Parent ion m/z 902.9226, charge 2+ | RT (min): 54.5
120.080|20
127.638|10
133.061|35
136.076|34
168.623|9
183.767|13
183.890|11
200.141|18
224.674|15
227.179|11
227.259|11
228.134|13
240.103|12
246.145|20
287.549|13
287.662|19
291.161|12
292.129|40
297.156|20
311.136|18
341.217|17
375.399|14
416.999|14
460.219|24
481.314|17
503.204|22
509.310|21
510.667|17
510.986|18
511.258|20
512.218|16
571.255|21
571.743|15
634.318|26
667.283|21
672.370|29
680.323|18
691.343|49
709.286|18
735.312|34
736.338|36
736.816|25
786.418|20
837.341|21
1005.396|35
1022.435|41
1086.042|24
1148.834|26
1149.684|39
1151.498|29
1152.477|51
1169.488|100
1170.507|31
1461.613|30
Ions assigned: 133.06 (y1); 246.15 (y2); 709.29 (b6); 837.34 (b7); 1022.44 (b9); 1169.49 (b10); 228.13 (y2-H2O); 1005.40 (b9-NH3); 503.20 (b9-NH3^2+); 1151.50 (b10-H2O); 1152.48 (b10-NH3); 341.22 (int. QVL); 120.08 (immonium F); 136.08 (immonium Y)
Assignment: QHDEAQQNAFYQVLN
Posterior probability: 0.90
Calculated monoisotopic mass: 1803.8176 Da
Intensity explained: 35%
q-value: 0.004
Protein: Immunoglobulin G-binding protein A (spa, P38507)
Organism: Staphylococcus aureus
Precursor neutral mass: 1803.831 Da
Residues the ladder does not order: Q1-Q6, N8-A9, Y11-V13

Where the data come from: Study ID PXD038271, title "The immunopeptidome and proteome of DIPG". Sample source (organism): Homo sapiens. Conditions of this sample: strain: SU-DIPG35; material: cultured cells; health: diffuse intrinsic pontine glioma; medium: tumor stem medium; extract: HLA-A2 peptide pull-down (BB7.2); method: Q Exactive Plus, nanoLC-MS/MS DDA. Was there a digestion step? No, the peptides were measured without protease treatment.